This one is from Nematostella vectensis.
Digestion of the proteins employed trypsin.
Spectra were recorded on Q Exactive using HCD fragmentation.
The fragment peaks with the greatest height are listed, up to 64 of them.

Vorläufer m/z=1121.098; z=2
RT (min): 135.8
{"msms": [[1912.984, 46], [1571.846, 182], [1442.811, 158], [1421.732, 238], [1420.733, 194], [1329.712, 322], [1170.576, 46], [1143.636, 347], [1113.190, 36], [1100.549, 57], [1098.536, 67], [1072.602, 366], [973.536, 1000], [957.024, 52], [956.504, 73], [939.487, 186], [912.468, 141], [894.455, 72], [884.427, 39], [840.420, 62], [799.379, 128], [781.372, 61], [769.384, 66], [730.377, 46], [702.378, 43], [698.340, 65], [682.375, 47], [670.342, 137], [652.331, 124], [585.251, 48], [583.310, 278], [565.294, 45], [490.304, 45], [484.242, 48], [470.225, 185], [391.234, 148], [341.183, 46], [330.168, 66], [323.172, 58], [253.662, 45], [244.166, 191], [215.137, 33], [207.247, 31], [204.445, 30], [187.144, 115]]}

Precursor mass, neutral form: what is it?
The neutral mass is 2240.181 Da, from (m/z − 1.00728) × 2.

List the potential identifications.
- TIDPGSVELWAVPEGSIVFPK | 0.99

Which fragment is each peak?
187.144 = a2; 215.137 = b2; 244.166 = y2; 330.168 = b3; 341.183 = int(PGSV); 391.234 = y3; 470.225 = int(PGSVE); 484.242 = b5; 490.304 = y4; 583.310 = int(PGSVEL); 652.331 = b7-H2O; 670.342 = b7; 781.372 = b8-H2O; 799.379 = b8; 894.455 = b9-H2O; 912.468 = b9; 956.504 = y18++; 973.536 = y9; 1072.602 = y10; 1098.536 = b10; 1143.636 = y11; 1329.712 = y12; 1442.811 = y13; 1571.846 = y14